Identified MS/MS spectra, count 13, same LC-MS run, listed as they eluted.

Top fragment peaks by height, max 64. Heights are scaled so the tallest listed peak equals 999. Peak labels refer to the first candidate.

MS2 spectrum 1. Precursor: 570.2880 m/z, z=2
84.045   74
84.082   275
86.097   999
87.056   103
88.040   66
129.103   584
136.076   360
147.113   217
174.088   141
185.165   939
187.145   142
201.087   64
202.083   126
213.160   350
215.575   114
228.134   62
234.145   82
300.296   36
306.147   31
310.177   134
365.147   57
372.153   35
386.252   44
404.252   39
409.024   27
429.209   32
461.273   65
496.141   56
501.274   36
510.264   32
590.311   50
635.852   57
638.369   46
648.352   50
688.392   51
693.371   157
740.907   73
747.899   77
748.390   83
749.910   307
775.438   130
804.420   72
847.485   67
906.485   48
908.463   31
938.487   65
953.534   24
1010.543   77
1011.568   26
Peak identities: 147.113 is y1, 234.145 is y2, 461.273 is y4, 688.392 is y6, 775.438 is y7, 938.487 is y8, 202.083 is b2, 365.147 is b3, 129.103 is y1-H2O, 87.056 is a1, 174.088 is a2, 429.209 is internal-SNIN, 84.082 is immonium K-NH3, 86.097 is immonium L/I, 136.076 is immonium Y
Possible sequences: {"NSYSNINISK": "99%"}

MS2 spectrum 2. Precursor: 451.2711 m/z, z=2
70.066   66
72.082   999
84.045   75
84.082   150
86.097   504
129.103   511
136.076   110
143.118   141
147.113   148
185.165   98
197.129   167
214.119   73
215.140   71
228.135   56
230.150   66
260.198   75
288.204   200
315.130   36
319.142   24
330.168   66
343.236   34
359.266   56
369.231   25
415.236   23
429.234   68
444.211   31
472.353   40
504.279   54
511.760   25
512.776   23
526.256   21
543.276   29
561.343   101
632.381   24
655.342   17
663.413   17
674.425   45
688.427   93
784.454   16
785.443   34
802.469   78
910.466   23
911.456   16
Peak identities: 147.113 is y1, 260.198 is y2, 359.266 is y3, 472.353 is y4, 688.427 is y6, 802.469 is y7, 214.119 is b2, 543.276 is b5, 129.103 is y1-H2O, 784.454 is y7-H2O, 785.443 is y7-NH3, 526.256 is b5-NH3, 330.168 is internal-SEI, 429.234 is internal-SEIV, 444.211 is internal-NSEI, 72.082 is immonium V, 84.045 is immonium E-H2O, 84.082 is immonium K-NH3, 86.097 is immonium L/I
Possible sequences: {"VNSEIVIK": "99%"}

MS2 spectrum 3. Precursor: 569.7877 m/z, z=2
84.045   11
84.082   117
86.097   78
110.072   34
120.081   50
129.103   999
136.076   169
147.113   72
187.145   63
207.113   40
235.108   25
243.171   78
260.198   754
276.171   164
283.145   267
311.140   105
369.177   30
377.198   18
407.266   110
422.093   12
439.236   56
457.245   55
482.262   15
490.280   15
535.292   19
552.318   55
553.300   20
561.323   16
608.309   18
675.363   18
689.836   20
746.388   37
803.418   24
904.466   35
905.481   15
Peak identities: 377.198 is y3, 490.280 is y4, 561.323 is y5, 675.363 is y6, 746.388 is y7, 803.418 is y8, 904.466 is y9, 235.108 is b2, 207.113 is a2, 86.097 is immonium L/I, 136.076 is immonium Y
Possible sequences: {"YATGANAIMAR": "90%"}

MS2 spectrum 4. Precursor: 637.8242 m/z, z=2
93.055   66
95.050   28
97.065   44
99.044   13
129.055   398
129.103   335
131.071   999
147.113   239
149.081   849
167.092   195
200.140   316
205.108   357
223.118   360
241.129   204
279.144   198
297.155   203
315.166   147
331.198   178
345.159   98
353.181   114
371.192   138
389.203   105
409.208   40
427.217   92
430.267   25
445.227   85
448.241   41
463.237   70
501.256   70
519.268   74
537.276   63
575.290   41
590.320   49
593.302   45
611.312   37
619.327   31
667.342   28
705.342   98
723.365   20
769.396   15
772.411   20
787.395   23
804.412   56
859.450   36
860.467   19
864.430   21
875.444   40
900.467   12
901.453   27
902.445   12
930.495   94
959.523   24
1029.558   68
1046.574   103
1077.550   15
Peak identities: 147.113 is y1, 331.198 is y3, 430.267 is y4, 859.450 is y8, 930.495 is y9, 1029.558 is y10, 345.159 is b3, 129.103 is y1-H2O
Possible sequences: {"NMVASINDVPSK": "90%"}

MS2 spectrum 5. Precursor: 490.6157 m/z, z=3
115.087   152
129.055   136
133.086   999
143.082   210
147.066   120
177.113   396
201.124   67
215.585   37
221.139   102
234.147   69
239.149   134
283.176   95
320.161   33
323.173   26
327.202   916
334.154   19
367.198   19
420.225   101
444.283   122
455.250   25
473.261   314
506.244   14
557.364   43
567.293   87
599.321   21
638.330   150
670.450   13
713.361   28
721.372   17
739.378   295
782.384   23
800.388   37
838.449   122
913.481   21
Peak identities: 444.283 is y4, 557.364 is y5, 670.450 is y6, 599.321 is b5, 713.361 is b6, 800.388 is b7, 913.481 is b8, 782.384 is b7-H2O
Possible sequences: {"AERIENSLLPSLK": "90%"}

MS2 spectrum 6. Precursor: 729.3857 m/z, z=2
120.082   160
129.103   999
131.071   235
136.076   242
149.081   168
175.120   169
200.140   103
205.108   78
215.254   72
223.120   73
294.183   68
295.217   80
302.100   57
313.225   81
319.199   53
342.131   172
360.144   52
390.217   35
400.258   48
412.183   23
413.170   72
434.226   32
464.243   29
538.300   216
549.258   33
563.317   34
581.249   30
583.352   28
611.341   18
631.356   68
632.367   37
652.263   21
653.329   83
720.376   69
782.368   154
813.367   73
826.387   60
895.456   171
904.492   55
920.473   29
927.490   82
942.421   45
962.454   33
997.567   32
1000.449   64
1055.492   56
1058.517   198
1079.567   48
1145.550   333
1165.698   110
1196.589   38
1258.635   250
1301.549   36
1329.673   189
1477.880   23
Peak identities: 175.120 is y1, 538.300 is y4, 653.329 is y5, 782.368 is y6, 895.456 is y7, 1058.517 is y8, 1145.550 is y9, 1258.635 is y10, 1329.673 is y11, 200.140 is b2, 313.225 is b3, 400.258 is b4, 563.317 is b5, 920.473 is b8, 295.217 is b3-H2O, 720.376 is p-H2O 2+, 136.076 is immonium Y
Possible sequences: {"KALSYLEDYSLR": "99%"}

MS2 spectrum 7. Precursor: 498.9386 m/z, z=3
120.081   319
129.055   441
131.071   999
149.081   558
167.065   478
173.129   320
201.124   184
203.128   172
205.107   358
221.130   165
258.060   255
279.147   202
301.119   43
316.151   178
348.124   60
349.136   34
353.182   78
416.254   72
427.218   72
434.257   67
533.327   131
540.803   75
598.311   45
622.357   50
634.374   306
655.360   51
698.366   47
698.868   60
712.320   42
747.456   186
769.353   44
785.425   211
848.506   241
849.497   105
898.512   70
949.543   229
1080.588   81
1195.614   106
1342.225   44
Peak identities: 434.257 is y3, 533.327 is y4, 634.374 is y5, 747.456 is y6, 848.506 is y7, 949.543 is y8, 1080.588 is y9, 540.803 is y9 2+, 1195.614 is y10, 598.311 is y10 2+, 698.366 is y12 2+, 316.151 is internal-SLD, 348.124 is internal-DMT, 698.868 is y12 2+ isotope
Possible sequences: {"VSLDMTTLTVMKR": "99%"}

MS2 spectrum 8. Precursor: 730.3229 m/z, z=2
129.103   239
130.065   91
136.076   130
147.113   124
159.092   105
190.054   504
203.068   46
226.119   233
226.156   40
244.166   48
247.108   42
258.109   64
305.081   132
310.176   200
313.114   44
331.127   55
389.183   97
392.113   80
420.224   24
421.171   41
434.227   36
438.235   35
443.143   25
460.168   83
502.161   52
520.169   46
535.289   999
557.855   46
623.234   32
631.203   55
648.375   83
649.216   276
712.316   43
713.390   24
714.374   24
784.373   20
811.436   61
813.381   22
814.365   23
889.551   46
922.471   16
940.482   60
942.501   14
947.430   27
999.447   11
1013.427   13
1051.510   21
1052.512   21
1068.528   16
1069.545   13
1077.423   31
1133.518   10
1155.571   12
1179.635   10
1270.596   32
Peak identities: 147.113 is y1, 310.176 is y2, 438.235 is y3, 535.289 is y4, 648.375 is y5, 811.436 is y6, 940.482 is y7, 1155.571 is y9, 1270.596 is y10, 190.054 is b1, 305.081 is b2, 392.113 is b3, 520.169 is b4, 649.216 is b5, 129.103 is y1-H2O, 420.224 is y3-H2O, 922.471 is y7-H2O, 1051.510 is y8-NH3, 502.161 is b4-H2O, 631.203 is b5-H2O, 203.068 is internal-DS, 226.119 is internal-PQ, 258.109 is internal-QE, 313.114 is internal-DSQ-H2O, 331.127 is internal-DSQ, 389.183 is internal-PQY, 421.171 is internal-QEY, 460.168 is internal-DSQE, 136.076 is immonium Y, 1052.512 is y8-NH3 isotope
Possible sequences: {"(ac)-M(ox)DSQEYIPQYK": "99%"}

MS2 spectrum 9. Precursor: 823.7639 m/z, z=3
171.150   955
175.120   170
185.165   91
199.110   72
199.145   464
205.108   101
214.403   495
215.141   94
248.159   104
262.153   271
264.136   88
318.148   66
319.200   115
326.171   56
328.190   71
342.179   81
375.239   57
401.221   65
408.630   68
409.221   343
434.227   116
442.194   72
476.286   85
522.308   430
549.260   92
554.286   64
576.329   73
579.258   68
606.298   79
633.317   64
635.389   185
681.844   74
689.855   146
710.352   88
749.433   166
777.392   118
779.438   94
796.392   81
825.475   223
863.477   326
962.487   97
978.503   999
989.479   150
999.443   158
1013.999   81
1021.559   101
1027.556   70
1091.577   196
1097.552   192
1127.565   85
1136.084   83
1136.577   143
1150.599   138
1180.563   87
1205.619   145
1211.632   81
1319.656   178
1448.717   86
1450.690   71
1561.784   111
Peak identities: 175.120 is y1, 262.153 is y2, 409.221 is y3, 522.308 is y4, 635.389 is y5, 749.433 is y6, 863.477 is y7, 978.503 is y8, 1091.577 is y9, 1205.619 is y10, 1319.656 is y11, 1448.717 is y12, 1561.784 is y13, 1136.084 is y19 2+, 199.145 is b2, 328.190 is b3, 1021.559 is b9, 1150.599 is b10, 689.855 is b12 2+, 1127.565 is y19-NH3 2+, 777.392 is b7-H2O, 171.150 is a2, 342.179 is internal-NNI, 1136.577 is y19 2+ isotope
Possible sequences: {"VVEDSKHLLENNIDNNIIFSR": "99%"}

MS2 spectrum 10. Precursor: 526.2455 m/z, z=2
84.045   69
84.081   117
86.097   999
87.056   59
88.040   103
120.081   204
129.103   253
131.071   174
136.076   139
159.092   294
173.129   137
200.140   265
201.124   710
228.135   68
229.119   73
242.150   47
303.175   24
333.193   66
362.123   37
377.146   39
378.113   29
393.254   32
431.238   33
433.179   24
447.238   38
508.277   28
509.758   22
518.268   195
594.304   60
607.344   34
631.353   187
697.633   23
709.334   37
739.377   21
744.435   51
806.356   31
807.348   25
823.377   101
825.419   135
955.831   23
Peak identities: 333.193 is y2, 447.238 is y3, 594.304 is y4, 709.334 is y5, 823.377 is y6, 229.119 is b2, 129.103 is y1-H2O, 806.356 is y6-NH3, 88.040 is a1, 201.124 is a2, 200.140 is internal-LN-CO, 228.135 is internal-LN, 377.146 is internal-NDF, 84.081 is immonium K-NH3, 86.097 is immonium L/I, 87.056 is immonium N, 120.081 is immonium F, 159.092 is immonium W
Possible sequences: {"DLNDFNWK": "99%"}

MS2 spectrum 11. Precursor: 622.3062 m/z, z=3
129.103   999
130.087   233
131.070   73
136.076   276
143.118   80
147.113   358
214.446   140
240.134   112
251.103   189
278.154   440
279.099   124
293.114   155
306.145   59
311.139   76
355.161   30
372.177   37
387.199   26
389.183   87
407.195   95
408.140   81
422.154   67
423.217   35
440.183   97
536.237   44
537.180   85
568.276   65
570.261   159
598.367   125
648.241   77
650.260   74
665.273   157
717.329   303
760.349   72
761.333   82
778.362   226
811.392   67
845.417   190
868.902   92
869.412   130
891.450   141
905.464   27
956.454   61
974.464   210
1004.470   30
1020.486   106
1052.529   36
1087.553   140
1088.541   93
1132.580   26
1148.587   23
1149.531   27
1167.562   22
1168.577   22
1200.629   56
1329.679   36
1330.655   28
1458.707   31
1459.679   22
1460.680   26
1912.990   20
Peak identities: 147.113 is y1, 278.154 is y2, 570.261 is y4, 717.329 is y5, 845.417 is y6, 423.217 is y6 2+, 974.464 is y7, 1087.553 is y8, 1200.629 is y9, 1329.679 is y10, 811.392 is y12 2+, 868.902 is y13 2+, 407.195 is b3, 536.237 is b4, 665.273 is b5, 778.362 is b6, 891.450 is b7, 1020.486 is b8, 1148.587 is b9, 1458.707 is b11, 129.103 is y1-H2O, 130.087 is y1-NH3, 956.454 is y7-H2O, 389.183 is b3-H2O, 760.349 is b6-H2O, 761.333 is b6-NH3, 251.103 is internal-DY-CO, 279.099 is internal-DY, 293.114 is internal-YE, 311.139 is internal-FY, 372.177 is internal-EEL, 408.140 is internal-DYE, 422.154 is internal-YEE, 440.183 is internal-FYE, 537.180 is internal-DYEE, 568.276 is internal-EKFY, 136.076 is immonium Y
Possible sequences: {"KDYEELLEKFYEMK": "99%"}

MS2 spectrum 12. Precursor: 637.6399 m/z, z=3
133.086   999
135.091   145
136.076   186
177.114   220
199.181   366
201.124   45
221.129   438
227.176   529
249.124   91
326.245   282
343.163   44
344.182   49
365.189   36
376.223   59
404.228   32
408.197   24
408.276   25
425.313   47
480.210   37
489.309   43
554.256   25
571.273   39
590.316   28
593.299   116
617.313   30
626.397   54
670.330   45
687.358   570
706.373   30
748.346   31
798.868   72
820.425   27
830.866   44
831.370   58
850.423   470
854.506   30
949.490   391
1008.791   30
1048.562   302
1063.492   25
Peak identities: 365.189 is y3, 480.210 is y4, 593.299 is y5, 706.373 is y6, 820.425 is y7, 343.163 is b3, 571.273 is b5, 554.256 is b5-NH3, 201.124 is a2, 136.076 is immonium Y
Possible sequences: {"IDNLDLYDENIIDSMK": "90%"}
Probable co-eluting peptide: LLVVYPWTQR, 2+, precursor 637.87. Ions: 227.176 is b2, 326.245 is b3, 404.228 is y3, 425.313 is b4, 687.358 is y5, 850.423 is y6, 949.490 is y7, 1048.562 is y8

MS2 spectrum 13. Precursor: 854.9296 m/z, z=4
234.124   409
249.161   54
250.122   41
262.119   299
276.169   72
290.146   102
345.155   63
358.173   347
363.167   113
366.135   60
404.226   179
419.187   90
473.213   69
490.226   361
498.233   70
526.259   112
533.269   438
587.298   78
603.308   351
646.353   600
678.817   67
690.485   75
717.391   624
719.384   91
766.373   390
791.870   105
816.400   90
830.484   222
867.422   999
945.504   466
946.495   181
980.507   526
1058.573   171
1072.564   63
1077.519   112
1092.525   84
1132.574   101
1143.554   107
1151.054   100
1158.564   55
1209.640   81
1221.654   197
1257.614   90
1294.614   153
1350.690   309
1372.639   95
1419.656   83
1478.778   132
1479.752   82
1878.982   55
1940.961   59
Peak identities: 276.169 is y2, 404.226 is y3, 533.269 is y4, 646.353 is y5, 717.391 is y6, 830.484 is y7, 945.504 is y8, 1058.573 is y9, 1221.654 is y10, 1350.690 is y11, 1478.778 is y12, 1209.640 is y21 2+, 366.135 is b3, 678.817 is b12 2+
Possible sequences: {"SDYGSTLFKENNVNAANLKEYIDIALEQTR": "90%"}

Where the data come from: Organism of origin: Plasmodium falciparum 3D7. The study identifies proteins associated with var virulence gene regulatory elements in Plasmodium falciparum by targeting a tagged, catalytically inactive Cas9 to var promoters or introns, cross-linking, and immunoprecipitating chromatin for label-free proteomics. A non-targeted dCas9 strain served as background control, with replicate immunoprecipitations per strain. The sample: strain: 3D7. Proteins were proteolysed with trypsin. For these measurements the instrument was Q Exactive HF-X and fragmentation was done by HCD.